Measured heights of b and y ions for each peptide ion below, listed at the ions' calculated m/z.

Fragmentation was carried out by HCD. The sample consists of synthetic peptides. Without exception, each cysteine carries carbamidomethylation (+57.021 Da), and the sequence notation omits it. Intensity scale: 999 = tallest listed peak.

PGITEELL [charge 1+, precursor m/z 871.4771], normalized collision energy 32
132.102; 30 [y1]
155.081; 579 [b2]
245.186; 60 [y2]
268.166; 559 [b3]
369.213; 470 [b4]
374.229; 40 [y3]
498.256; 470 [b5]
604.319; 40 [y5]
627.298; 999 [b6]
740.383; 529 [b7]

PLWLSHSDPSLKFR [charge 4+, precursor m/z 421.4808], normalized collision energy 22
211.144; 70 [b2]
322.187; 30 [y2]
367.703; 20 [b6++]
374.229; 999 [y6++]
397.223; 20 [b3]
429.567; 10 [y11+++]
450.282; 40 [y3]
468.732; 440 [b8++]
475.259; 70 [y8++]
491.593; 160 [y12+++]
510.307; 10 [b4]
529.288; 100 [y13+++]
543.788; 30 [y9++]
560.775; 20 [b10++]
563.366; 30 [y4]
587.304; 60 [y10++]
643.846; 50 [y11++]
650.398; 30 [y5]

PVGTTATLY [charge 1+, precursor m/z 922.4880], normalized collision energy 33
197.128; 939 [b2]
254.150; 869 [b3]
355.198; 999 [b4]
456.245; 320 [b5]
527.282; 609 [b6]
628.330; 420 [b7]

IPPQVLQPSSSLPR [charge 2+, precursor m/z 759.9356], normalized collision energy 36
175.119; 100 [y1]
211.144; 150 [b2]
272.172; 80 [y2]
436.255; 20 [b4]
472.288; 20 [y4]
535.324; 150 [b5]
559.320; 40 [y5]
646.352; 80 [y6]
654.867; 150 [y12++]
703.394; 999 [y13++]
743.405; 929 [y7]
871.463; 360 [y8]
984.547; 559 [y9]
1083.616; 330 [y10]
1134.615; 10 [b11]
1211.674; 140 [y11]
1308.727; 899 [y12]

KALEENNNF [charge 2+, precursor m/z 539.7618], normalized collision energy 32
166.086; 999 [y1]
200.139; 240 [b2]
280.129; 180 [y2]
313.223; 949 [b3]
400.201; 170 [b7++]
442.266; 619 [b4]
457.222; 100 [b8++]
571.309; 460 [b5]
685.352; 509 [b6]
799.394; 929 [b7]
879.384; 120 [y7]
913.437; 519 [b8]

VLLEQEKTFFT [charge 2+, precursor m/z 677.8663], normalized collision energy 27
120.066; 250 [y1]
213.160; 999 [b2]
267.134; 460 [y2]
326.244; 280 [b3]
414.202; 20 [y3]
455.286; 130 [b4]
471.269; 40 [b8++]
515.250; 80 [y4]
544.803; 50 [b9++]
571.790; 170 [y9++]
583.345; 70 [b5]
618.337; 40 [b10++]
628.332; 80 [y10++]
643.345; 170 [y5]
712.388; 100 [b6]
772.388; 200 [y6]
840.483; 50 [b7]
900.446; 440 [y7]
941.530; 280 [b8]
1029.489; 569 [y8]
1088.599; 639 [b9]
1142.573; 659 [y9]
1235.667; 120 [b10]
1255.657; 70 [y10]

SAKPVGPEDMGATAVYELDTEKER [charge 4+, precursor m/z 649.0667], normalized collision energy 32
159.076; 240 [b2]
175.119; 230 [y1]
242.150; 90 [b5++]
287.171; 40 [b3]
304.162; 100 [y2]
319.187; 70 [b7++]
383.708; 80 [b8++]
432.257; 140 [y3]
441.222; 240 [b9++]
445.733; 90 [y7++]
483.293; 260 [b5]
485.244; 30 [y12+++]
510.254; 140 [y8++]
540.314; 659 [b6]
561.299; 100 [y4]
591.786; 729 [y9++]
621.295; 30 [b13++]
641.320; 519 [y10++]
662.347; 400 [y5]
676.838; 370 [y11++]
685.318; 70 [y18+++]
727.362; 500 [y12++]
762.881; 180 [y13++]
777.374; 549 [y6]
791.391; 909 [y14++]
812.397; 30 [y22+++]
856.912; 120 [y15++]
881.436; 699 [b9]
890.458; 559 [y7]
914.425; 180 [y16++]
1012.477; 60 [b10]
1019.500; 470 [y8]
1069.498; 80 [b11]
1140.535; 40 [b12]
1182.564; 999 [y9]
1281.632; 220 [y10]
1352.669; 100 [y11]

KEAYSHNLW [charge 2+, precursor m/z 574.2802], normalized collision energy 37
205.097; 373 [y1]
258.145; 88 [b2]
318.181; 143 [y2]
329.182; 55 [b3]
358.672; 625 [b6++]
415.693; 999 [b7++]
432.224; 33 [y3]
472.235; 55 [b8++]
492.245; 44 [b4]
569.283; 99 [y4]
579.277; 187 [b5]
656.315; 66 [y5]
716.336; 351 [b6]
819.378; 22 [y6]
830.379; 154 [b7]
890.416; 55 [y7]
943.463; 33 [b8]
1019.458; 33 [y8]

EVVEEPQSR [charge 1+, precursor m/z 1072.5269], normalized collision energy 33
175.119; 160 [y1]
229.118; 110 [b2]
262.151; 50 [y2]
328.187; 60 [b3]
457.229; 70 [b4]
487.262; 999 [y4]
586.272; 70 [b5]
616.305; 460 [y5]
745.348; 50 [y6]
844.416; 30 [y7]
943.484; 140 [y8]